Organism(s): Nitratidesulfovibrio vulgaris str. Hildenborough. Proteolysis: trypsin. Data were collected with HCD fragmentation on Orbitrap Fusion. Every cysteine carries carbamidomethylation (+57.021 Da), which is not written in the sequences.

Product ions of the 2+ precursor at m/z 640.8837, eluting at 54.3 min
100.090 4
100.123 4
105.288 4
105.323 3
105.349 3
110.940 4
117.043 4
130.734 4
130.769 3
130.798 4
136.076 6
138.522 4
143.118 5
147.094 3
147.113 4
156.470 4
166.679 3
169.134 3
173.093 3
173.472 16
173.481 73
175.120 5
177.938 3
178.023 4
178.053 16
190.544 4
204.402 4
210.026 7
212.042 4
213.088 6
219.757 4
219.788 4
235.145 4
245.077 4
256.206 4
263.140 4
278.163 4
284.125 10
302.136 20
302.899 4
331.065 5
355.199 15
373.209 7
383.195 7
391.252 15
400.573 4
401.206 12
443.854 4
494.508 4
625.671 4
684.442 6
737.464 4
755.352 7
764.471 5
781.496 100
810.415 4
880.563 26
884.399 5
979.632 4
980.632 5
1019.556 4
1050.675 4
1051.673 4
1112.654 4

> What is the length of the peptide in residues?
Number of residues: 12.

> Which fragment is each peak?
  175.120 y1+ +R
  684.442 y6+
  781.496 y7+ +P
  391.252 y7++
  880.563 y8+ +V
  979.632 y9+ +V
  1050.675 y10+ +A
  302.136 b3+ +ETA
  401.206 b4+ +V
  764.471 y7-NH3+
  213.088 b2-H2O+
  284.125 b3-H2O+
  383.195 b4-H2O+
  373.209 a4+
  173.093 int TA
  1051.673 y10+ 13C

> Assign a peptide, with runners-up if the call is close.
ETAVVPPVITVR
Estimated confidence: secure
Other contenders: none found

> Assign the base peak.
m/z 781.496 corresponds to y7+, i.e. the last 7 residues (PPVITVR), charge 1+.

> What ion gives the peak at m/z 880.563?
The annotation at m/z 880.563 is y8+, which stands for the last 8 residues (VPPVITVR), charge 1+.

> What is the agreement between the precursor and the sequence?
The calculated m/z equals 640.8823; accordingly, the error equals +2.2 ppm.

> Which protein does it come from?
TadE-like domain-containing protein (DVU_3342, Q725T2), residues 90 to 101.